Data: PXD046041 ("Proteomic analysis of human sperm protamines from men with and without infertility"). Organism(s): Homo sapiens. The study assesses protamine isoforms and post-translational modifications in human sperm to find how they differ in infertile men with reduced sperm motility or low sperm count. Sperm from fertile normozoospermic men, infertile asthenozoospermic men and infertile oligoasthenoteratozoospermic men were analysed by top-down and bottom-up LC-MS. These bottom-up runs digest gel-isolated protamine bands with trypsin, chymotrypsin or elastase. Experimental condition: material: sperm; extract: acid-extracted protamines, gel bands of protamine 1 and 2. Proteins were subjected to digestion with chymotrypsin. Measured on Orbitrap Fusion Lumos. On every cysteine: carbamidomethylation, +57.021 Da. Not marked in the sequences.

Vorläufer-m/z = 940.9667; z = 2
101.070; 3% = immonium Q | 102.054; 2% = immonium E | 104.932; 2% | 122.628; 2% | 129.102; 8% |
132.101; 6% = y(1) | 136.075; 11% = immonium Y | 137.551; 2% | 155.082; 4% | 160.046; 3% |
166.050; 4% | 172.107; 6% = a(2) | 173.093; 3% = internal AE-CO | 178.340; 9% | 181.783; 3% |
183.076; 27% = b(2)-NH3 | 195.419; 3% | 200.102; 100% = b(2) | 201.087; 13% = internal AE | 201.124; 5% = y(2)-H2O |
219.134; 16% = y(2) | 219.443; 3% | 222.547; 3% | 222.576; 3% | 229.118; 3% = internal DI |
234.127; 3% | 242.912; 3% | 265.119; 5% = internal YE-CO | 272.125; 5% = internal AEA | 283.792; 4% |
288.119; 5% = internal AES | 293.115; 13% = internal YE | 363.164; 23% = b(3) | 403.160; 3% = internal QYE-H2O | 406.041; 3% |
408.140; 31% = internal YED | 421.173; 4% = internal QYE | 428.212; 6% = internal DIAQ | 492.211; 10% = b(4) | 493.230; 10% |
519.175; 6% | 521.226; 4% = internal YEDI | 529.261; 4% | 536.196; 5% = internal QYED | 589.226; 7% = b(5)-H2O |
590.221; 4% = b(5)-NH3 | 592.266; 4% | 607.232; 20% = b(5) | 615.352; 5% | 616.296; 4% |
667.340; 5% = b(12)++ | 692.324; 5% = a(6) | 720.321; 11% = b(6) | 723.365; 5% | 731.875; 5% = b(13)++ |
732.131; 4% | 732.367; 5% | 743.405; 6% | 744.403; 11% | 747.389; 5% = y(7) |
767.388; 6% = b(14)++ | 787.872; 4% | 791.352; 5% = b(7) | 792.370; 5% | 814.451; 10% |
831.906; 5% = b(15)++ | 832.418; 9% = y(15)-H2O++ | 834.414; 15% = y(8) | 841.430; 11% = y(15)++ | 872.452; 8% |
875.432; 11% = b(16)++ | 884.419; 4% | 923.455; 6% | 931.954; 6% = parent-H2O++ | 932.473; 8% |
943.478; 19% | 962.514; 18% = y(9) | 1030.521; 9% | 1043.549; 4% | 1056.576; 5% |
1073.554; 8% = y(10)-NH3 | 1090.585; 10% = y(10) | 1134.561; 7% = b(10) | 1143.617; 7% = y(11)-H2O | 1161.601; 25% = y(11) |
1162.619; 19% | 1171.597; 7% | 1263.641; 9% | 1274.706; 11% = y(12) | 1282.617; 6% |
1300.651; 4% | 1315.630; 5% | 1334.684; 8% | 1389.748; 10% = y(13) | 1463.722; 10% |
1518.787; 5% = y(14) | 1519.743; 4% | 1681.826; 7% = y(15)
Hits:
#1 AQYEDIAQKSKAEAESL 99%
Modified residues: none | Theoretical neutral mass: 1879.9163 Da | Intensity explained: 66% | Bonds covered: 14 of 16 | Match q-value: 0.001 | Precursor neutral mass: 1879.919 Da | Order not fixed by the main ion series: A1-Q2, K11-A12